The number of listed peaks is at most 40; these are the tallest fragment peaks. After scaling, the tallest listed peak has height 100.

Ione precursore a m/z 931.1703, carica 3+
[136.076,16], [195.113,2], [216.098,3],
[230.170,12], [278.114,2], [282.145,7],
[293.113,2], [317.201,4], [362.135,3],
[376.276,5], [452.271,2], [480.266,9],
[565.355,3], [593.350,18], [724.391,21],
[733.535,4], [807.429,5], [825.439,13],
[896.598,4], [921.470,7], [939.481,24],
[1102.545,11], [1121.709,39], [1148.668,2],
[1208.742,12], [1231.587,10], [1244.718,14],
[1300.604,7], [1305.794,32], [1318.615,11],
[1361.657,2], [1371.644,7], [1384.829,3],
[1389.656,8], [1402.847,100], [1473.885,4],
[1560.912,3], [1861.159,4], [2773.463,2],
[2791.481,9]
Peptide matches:
1. [+229.1629]-SYLMTNYESAPPSPQYK[+229.1629]K[+229.1629]	0.99
Modified residues: a TMT 6/10/11-plex tag on the N-terminus, a TMT 6/10/11-plex tag on K17 and a TMT 6/10/11-plex tag on K18; Mass error: +0.7 ppm; Share of listed intensity explained: 94%; Bond coverage: 16 of 17; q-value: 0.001; Species: Homo sapiens
Peak labels:
- imm(Y), 136.076
- int. PP, 195.113
- int. TN, 216.098
- intact tag, 230.170
- int. NY, 278.114
- int. PPS, 282.145
- int. YE, 293.113
- b1+, 317.201
- y1+, 376.276
- a2+, 452.271
- b2+, 480.266
- a3+, 565.355
- b3+, 593.350
- b4+, 724.391
- y2+, 733.535
- b5-H2O+, 807.429
- b5+, 825.439
- y3+, 896.598
- b6-H2O+, 921.470
- b6+, 939.481
- b7+, 1102.545
- y5+, 1121.709
- y6+, 1208.742
- b8+, 1231.587
- b9-H2O+, 1300.604
- y7+, 1305.794
- b9+, 1318.615
- a10+, 1361.657
- b10-H2O+, 1371.644
- y8-H2O+, 1384.829
- b10+, 1389.656
- y8+, 1402.847
- y9+, 1473.885
- y10+, 1560.912
- prec+, 2791.481

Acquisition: The sample is from Homo sapiens. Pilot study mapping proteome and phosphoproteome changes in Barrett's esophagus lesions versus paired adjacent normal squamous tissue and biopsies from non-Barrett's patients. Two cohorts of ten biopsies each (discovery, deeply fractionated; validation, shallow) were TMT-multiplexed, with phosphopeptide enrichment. Sample conditions: material: esophageal biopsy; multiplexed: Barrett's esophagus, paired adjacent normal and non-Barrett's control biopsies. enzyme=trypsin. Data were collected on Q Exactive HF-X. Note that fragments of known charge are reported as if singly charged.